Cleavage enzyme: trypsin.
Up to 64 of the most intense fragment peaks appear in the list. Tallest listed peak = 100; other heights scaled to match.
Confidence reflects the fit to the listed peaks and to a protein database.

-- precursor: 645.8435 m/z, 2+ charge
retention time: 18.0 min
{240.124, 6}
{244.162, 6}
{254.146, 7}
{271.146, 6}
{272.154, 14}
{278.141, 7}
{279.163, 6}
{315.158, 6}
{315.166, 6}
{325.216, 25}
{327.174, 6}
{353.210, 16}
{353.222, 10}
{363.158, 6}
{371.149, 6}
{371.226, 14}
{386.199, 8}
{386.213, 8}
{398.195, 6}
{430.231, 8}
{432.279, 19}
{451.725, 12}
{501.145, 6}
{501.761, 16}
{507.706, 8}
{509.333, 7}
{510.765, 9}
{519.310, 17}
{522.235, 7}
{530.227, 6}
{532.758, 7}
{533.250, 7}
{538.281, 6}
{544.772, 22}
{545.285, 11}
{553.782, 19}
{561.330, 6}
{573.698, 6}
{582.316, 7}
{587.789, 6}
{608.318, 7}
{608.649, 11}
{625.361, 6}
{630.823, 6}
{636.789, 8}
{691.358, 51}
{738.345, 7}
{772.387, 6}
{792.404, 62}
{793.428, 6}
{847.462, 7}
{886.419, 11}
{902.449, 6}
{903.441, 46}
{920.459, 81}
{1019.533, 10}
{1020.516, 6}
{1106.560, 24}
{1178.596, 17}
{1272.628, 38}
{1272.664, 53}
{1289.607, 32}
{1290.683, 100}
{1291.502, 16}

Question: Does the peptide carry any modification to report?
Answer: No, none.

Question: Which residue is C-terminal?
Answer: Lysine (K).

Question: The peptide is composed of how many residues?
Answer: The peptide is 13 residues long.

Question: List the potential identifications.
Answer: LASVQTGDSLATK, firm

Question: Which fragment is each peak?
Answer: {"a3": 244.16, "b3-18": 254.15, "internal-SVQ": 315.17, "b4": 371.23, "internal-ASVQ": 386.20, "y4": 432.28, "y9-18^2+": 451.73, "y10-17^2+": 501.76, "y5": 519.31, "y11-18^2+": 544.77, "y11^2+": 553.78, "b6-18": 582.32, "y7": 691.36, "b8": 772.39, "y8": 792.40, "y9-18": 902.45, "y9-17": 903.44, "y9": 920.46, "y10": 1019.53, "y11": 1106.56, "prec": 1290.68}

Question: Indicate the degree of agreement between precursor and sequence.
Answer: Taking 645.8486 as the calculated m/z, the error equals -7.9 ppm.

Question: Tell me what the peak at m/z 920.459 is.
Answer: Ion: y9. m/z: 920.459. Corresponds to the last 9 residues (QTGDSLATK), charge 1+.

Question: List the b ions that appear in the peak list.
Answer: b4 and b8.

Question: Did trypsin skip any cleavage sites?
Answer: There are none.